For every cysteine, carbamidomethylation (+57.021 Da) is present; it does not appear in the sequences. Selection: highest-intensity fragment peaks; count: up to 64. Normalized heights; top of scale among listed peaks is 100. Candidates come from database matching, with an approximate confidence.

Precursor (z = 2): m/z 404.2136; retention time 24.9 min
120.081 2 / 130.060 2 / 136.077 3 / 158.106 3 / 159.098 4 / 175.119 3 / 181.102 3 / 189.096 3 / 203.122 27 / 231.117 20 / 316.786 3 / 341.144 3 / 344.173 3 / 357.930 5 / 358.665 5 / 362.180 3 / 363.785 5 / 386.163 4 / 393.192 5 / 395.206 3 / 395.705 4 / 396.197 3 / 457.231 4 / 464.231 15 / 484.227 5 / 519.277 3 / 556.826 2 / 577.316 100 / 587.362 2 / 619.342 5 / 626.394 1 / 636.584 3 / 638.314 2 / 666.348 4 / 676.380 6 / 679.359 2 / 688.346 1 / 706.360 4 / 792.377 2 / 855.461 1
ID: MVLASMR
Confidence: firm, 99%
Modified residues: none; Molecular formula: C33H62N10O9S2; Calculated mass: 806.4143 Da; Backbone bonds with an ion: 5 of 6; Source protein: BEACH domain-containing protein (CEY00_Acc14608, A0A2R6QSA9); Organism: Actinidia chinensis; Neutral mass: 806.413 Da
Ions assigned: y1 (175.119), a2 (203.122), b2 (231.117), y3 (393.192), precursor-H2O 2+ (395.206), precursor-NH3 2+ (395.705), y4 (464.231), y5 (577.316), y6 (676.380)

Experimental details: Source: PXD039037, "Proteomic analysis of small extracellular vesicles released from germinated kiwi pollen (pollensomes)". Material from Actinidia chinensis was analysed. Recorded for this sample: material: extracellular vesicles from pollen; treatment: germinated pollen; medium: germination medium (10% sucrose, boric acid, calcium nitrate). Protease used: trypsin. Spectra were acquired on TripleTOF 6600.